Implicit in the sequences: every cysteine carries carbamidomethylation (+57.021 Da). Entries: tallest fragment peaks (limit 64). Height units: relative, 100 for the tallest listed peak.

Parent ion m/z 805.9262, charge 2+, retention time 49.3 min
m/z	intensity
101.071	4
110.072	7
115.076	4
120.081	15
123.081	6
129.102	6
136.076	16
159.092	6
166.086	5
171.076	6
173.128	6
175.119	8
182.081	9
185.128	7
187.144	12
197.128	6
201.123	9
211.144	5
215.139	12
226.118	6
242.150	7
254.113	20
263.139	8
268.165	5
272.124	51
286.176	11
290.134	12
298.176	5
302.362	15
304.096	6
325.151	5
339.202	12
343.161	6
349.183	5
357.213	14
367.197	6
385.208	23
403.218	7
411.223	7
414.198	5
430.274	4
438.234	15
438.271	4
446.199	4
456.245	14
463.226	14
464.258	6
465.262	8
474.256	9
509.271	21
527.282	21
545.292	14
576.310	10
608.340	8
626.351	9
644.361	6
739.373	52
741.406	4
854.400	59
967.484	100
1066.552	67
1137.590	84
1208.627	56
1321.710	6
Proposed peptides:
1. STTLAAVIDYINSSR 99%
Modified residues: none
Precursor mass error: +4.2 ppm
Explained intensity: 74%
Bonds covered: 11 of 14
Order not fixed by the main ion series: S1-T3
Peak assignments: 136.076 = imm Y; 171.076 = b2-H2O; 175.119 = y1; 185.128 = internal LA; 187.144 = internal TL-CO; 197.128 = internal TL-H2O; 215.139 = internal TL; 242.150 = internal AAV; 268.165 = internal TLA-H2O; 272.124 = b3-H2O; 286.176 = internal TLA; 290.134 = b3; 349.183 = y3; 357.213 = internal TLAA; 385.208 = b4-H2O; 403.218 = b4; 446.199 = y4-NH3; 456.245 = b5-H2O; 463.226 = y4; 474.256 = b5; 527.282 = b6-H2O; 545.292 = b6; 576.310 = y5; 626.351 = b7-H2O; 644.361 = b7; 739.373 = y6; 854.400 = y7; 967.484 = y8; 1066.552 = y9; 1137.590 = y10; 1208.627 = y11; 1321.710 = y12

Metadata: Source organism: Legionella pneumophila. Peptides were produced with trypsin as the protease. Acquisition details: instrument Q Exactive, fragmentation HCD.